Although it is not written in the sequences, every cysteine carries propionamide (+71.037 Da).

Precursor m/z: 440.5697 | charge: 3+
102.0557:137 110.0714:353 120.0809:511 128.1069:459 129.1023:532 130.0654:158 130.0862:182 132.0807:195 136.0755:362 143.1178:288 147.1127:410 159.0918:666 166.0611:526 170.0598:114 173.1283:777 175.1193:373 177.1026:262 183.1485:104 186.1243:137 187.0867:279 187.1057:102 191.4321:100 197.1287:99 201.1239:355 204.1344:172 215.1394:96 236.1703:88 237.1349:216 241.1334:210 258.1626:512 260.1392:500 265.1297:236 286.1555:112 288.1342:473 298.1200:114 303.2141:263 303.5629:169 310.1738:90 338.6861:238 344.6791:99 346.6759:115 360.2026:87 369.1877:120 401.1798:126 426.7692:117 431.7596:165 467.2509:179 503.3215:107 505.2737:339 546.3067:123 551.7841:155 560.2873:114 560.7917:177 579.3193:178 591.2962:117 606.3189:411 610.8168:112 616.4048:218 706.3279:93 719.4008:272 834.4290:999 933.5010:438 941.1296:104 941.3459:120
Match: VTWVDLTSDRK (confidence 99%)
Modified residues: none; Formula: C58H94N16O19; Share of listed intensity explained: 41%; Cleavages seen: 9 of 10; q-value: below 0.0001; Protein match: Thioredoxin reductase 2, mitochondrial (TXNRD2, Q9N2I8); Protein positions: 281-291; Precursor neutral mass: 1318.687 Da
Assignments: 129.1023 is y1-H2O | 130.0862 is y1-NH3 | 147.1127 is y1 | 159.0918 is imm. W | 173.1283 is a2 | 201.1239 is b2 | 303.2141 is y2 | 360.2026 is y6++ | 369.1877 is b3-H2O | 401.1798 is internal WVD | 467.2509 is y8++ | 505.2737 is y4 | 551.7841 is y9-NH3++ | 560.2873 is y9++ | 606.3189 is y5 | 610.8168 is y10++ | 719.4008 is y6 | 834.4290 is y7 | 933.5010 is y8

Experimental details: Sampled organism(s): Bos taurus. Experimental condition: strain: German Holstein; material: kidney cortex and medulla; medium: total mixed ration, 15% crude protein. Protein cleavage by trypsin. MS/MS acquired on Q Exactive HF.